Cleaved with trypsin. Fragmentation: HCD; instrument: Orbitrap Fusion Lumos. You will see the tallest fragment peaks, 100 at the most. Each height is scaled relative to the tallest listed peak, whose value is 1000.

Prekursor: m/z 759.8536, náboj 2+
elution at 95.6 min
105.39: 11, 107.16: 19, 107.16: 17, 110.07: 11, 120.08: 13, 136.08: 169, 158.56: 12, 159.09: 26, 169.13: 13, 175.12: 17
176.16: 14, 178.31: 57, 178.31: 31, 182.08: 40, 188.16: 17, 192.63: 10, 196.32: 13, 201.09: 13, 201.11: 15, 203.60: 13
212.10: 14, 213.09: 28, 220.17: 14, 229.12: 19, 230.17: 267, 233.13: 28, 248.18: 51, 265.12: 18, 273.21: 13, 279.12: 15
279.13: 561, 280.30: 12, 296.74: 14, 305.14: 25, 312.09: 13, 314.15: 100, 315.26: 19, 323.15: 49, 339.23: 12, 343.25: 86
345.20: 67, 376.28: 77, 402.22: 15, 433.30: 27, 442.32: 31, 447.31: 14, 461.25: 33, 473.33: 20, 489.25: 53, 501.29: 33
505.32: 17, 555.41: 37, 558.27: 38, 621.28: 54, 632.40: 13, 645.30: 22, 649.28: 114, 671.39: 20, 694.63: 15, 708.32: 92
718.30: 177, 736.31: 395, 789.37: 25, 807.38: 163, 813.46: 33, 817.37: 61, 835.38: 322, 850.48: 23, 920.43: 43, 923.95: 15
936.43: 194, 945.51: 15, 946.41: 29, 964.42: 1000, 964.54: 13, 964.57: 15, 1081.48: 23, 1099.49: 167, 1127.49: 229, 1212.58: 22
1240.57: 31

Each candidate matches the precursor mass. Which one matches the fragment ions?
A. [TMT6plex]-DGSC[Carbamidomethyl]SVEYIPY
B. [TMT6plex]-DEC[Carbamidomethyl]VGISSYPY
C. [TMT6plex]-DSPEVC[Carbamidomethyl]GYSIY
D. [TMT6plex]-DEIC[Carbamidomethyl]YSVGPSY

Answer: A

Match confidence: 99%
Annotated peaks: 136.08 is imm(Y) | 182.08 is y1+ | 229.12 is int(VE) | 230.17 is intact tag | 279.13 is y2+ | 345.20 is b1+ | 402.22 is b2+ | 461.25 is a3+ | 489.25 is b3+ | 621.28 is a4+ | 649.28 is b4+ | 708.32 is a5+ | 718.30 is b5-H2O+ | 736.31 is b5+ | 807.38 is a6+ | 817.37 is b6-H2O+ | 835.38 is b6+ | 936.43 is a7+ | 946.41 is b7-H2O+ | 964.42 is b7+ | 1099.49 is a8+ | 1127.49 is b8+ | 1212.58 is a9+ | 1240.57 is b9+